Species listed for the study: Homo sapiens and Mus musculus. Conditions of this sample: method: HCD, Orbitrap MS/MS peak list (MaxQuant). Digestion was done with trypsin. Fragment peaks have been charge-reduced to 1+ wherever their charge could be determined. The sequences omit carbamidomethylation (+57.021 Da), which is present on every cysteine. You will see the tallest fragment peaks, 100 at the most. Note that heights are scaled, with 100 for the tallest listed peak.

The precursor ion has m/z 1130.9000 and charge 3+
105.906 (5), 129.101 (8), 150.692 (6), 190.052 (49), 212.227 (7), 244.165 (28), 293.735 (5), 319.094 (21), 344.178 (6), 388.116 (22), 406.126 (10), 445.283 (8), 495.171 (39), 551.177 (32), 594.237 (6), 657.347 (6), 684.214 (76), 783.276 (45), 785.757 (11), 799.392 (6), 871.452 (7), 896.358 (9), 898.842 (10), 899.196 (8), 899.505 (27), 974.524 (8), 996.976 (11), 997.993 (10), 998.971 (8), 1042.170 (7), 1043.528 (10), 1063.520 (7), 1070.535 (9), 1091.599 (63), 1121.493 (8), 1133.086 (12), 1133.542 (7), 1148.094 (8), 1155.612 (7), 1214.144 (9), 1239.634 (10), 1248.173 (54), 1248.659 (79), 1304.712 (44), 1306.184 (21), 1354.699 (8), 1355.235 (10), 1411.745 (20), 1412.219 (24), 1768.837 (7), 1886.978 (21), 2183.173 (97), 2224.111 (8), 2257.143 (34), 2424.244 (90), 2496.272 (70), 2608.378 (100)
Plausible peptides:
- (ac)-M(ox)ESYDVIANQPVVIDNGSGVIKAGFAGDQIPK (probable, 90%)
Mods: acetylation on the N-terminus and oxidation on M1 | Elemental formula: C149H236N38O50S | Mass error: -0.9 ppm | Bonds covered: 13 of 31 | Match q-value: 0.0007 | Order not fixed by the main ion series: P11-V13, I14-A26, G27-I30, P31-K32
Fragment assignments:
y(1)-18	129.101
b(1)	190.052
y(2)	244.165
b(2)	319.094
b(3)-18	388.116
b(3)	406.126
internal ESYD	495.171
b(4)-18	551.177
y(6)	657.347
b(5)	684.214
b(6)	783.276
b(7)	896.358
y(22)^2	1091.599
y(23)^2	1155.612
y(25)-17^2	1239.634
y(25)^2	1248.173
y(26)^2	1304.712
y(28)^2	1411.745
y(19)	1886.978
y(24)	2424.244
y(26)	2608.378